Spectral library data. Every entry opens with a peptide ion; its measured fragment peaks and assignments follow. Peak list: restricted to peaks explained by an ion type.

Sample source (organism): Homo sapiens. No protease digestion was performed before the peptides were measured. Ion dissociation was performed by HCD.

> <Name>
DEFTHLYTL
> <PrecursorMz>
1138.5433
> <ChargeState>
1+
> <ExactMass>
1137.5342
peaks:
- 110.071; 60% <imm H>
- 120.081; 6% <imm F>
- 211.119; 7% <int. TH-CO>
- 223.155; 16% <int. HL-CO>
- 239.113; 14% <int. TH>
- 245.077; 15% <b2>
- 251.151; 27% <int. HL>
- 352.199; 14% <int. THL>
- 386.182; 8% <int. FTH>
- 392.145; 13% <b3>
- 414.214; 7% <int. HLY>
- 493.194; 10% <b4>
- 602.257; 73% <a5>
- 612.240; 50% <b5-H2O>
- 630.252; 100% <b5>
- 646.354; 7% <y5>
- 715.339; 44% <a6>
- 725.325; 7% <b6-H2O>
- 743.334; 77% <b6>
- 906.406; 23% <b7>
- 989.434; 15% <b8-H2O>
//
Conf.: almost certain

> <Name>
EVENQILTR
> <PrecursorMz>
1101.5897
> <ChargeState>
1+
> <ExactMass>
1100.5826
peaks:
- 175.119; 33% <y1>
- 229.118; 4% <b2>
- 243.110; 10% <int. NQ>
- 244.093; 4% <int. EN>
- 354.140; 7% <int. ENQ-H2O>
- 356.195; 5% <int. NQI>
- 358.163; 6% <b3>
- 372.152; 11% <int. ENQ>
- 389.250; 5% <y3>
- 454.194; 6% <b4-H2O>
- 471.223; 7% <int. VENQ>
- 472.205; 10% <b4>
- 502.335; 4% <y4>
- 582.251; 14% <b5-H2O>
- 583.240; 9% <b5-NH3>
- 600.263; 28% <b5>
- 630.396; 5% <y5>
- 695.335; 6% <b6-H2O>
- 696.322; 8% <b6-NH3>
- 713.345; 16% <b6>
- 727.409; 7% <y6-NH3>
- 744.434; 40% <y6>
- 972.550; 16% <y8>
- 1083.579; 100% <precursor-H2O>
- 1084.564; 20% <precursor-NH3>
//
Conf.: almost certain

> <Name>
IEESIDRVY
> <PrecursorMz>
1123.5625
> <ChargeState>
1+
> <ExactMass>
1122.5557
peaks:
- 243.134; 16% <b2>
- 437.252; 100% <y3>
- 441.201; 27% <b4-H2O>
- 459.208; 10% <b4>
- 554.283; 16% <b5-H2O>
- 665.366; 17% <y5>
- 752.394; 48% <y6>
- 815.424; 12% <a7>
- 826.388; 13% <b7-NH3>
- 843.420; 56% <b7>
- 881.436; 48% <y7>
- 914.501; 26% <a8>
- 942.491; 26% <b8>
//
Conf.: almost certain